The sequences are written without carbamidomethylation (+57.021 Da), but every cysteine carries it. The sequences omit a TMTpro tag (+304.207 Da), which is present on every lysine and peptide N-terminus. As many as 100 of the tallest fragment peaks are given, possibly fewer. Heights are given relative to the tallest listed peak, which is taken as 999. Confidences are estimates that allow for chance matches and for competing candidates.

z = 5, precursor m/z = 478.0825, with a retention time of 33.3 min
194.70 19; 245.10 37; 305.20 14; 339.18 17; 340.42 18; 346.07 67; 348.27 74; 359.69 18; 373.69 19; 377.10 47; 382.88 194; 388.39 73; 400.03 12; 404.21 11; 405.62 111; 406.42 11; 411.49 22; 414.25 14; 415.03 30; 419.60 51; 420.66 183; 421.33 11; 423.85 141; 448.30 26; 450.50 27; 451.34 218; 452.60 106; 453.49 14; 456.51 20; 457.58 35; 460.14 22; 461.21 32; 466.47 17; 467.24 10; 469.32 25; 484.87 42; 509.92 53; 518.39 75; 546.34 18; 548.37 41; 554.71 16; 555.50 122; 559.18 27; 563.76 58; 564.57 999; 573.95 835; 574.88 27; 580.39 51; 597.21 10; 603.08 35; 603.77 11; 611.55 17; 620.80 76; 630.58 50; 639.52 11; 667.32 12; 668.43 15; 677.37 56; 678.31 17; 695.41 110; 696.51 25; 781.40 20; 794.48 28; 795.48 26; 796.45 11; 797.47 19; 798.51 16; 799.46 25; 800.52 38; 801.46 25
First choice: RGSIGENQIKDEK (confidence 99%)
Chemical formula: C84[13C]21H179N23[15N]6O32; Calculated monoisotopic mass: 2385.3798 Da; Explained intensity: 55%; Backbone bonds with an ion: 9 of 12; Protein's organism: Homo sapiens; Stretches of unproven order: S3-E6
What each peak is:
y1: 451.34
b6^2+: 452.60
b1: 461.21
b7^2+: 509.92
b2: 518.39
y4^2+: 564.57
b8^2+: 573.95
y2: 580.39
b9^2+: 630.58
y3-H2O: 677.37
y3-H2O 13C: 678.31
y3: 695.41
y3 13C: 696.51

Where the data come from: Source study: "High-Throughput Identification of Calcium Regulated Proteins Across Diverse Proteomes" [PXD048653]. Species sampled: Homo sapiens. Sample conditions: strain: HEK293T; material: cell lysate, soluble fraction after heating; treatment: thermal gradient 42-62 °C (PISA); fraction: 3. Enzymatic digestion was performed using trypsin. The instrument in this experiment was Orbitrap Eclipse; ions were fragmented by CID. Fragment tolerance: 0.5 m/z.